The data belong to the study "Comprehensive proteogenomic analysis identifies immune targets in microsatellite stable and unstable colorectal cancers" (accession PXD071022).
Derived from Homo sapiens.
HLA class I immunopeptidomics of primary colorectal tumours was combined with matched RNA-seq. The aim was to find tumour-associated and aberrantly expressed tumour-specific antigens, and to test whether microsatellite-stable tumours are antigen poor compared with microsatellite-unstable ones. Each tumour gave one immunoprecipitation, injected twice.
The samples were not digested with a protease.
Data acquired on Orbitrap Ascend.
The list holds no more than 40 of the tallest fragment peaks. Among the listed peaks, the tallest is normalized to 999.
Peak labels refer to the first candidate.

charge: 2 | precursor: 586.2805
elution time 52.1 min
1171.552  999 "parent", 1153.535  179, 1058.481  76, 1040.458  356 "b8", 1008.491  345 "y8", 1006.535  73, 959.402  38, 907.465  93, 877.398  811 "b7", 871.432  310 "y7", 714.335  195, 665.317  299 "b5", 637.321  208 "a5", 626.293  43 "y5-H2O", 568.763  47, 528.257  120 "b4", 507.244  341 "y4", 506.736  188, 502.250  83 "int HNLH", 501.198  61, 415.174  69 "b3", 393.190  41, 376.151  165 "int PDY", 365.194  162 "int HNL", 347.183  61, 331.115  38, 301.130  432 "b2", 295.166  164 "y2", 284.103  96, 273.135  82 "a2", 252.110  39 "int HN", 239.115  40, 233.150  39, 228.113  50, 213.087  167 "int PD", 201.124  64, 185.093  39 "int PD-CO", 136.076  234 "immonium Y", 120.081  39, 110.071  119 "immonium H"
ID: YHNLHPDYI (confidence 0.99)
PTMs: none
Calculated mass: 1170.5458 Da
Cleavages seen: 7 of 8
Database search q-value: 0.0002